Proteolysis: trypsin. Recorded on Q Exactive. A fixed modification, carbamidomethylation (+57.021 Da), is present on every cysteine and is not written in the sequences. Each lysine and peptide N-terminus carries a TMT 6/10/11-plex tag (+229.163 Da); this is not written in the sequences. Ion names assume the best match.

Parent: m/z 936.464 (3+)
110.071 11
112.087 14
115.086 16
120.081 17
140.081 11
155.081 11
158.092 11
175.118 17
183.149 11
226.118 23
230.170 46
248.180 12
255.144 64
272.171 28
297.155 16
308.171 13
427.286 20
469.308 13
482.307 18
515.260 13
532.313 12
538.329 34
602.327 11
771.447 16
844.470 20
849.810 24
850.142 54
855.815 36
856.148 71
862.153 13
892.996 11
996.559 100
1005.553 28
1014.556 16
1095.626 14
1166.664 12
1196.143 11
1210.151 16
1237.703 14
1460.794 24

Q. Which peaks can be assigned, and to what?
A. [(175.118, "y1"), (272.171, "y2"), (482.307, "y4"), (771.447, "y7"), (996.559, "y10"), (1095.626, "y11"), (1166.664, "y12"), (1237.703, "y13"), (158.092, "y1-NH3"), (255.144, "y2-NH3"), (1460.794, "y16-H3PO4"), (844.470, "y18-H3PO4++"), (892.996, "y19-H3PO4++"), (1005.553, "y21-H3PO4++"), (469.308, "b2-CH4SO"), (602.327, "b3-H3PO4"), (155.081, "int(PG)"), (226.118, "int(PQ)"), (297.155, "int(QPA)"), (515.260, "int(PGAAFA)"), (112.087, "imm R-NH3"), (120.081, "imm F"), (230.170, "cleaved tag")]

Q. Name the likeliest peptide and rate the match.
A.
1. M(ox)RS(ph)PQPARPGS(ph)AAVPGAAFAPIPR, probability 0.99

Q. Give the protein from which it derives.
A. Isoform 2 of Synaptopodin (SYNPO, Q8N3V7-2), residues 802 to 825.

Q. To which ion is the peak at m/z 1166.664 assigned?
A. m/z 1166.664 is due to y12, that is, the last 12 residues (AVPGAAFAPIPR), charge 1+.

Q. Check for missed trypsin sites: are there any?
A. Yes, 1: after R2.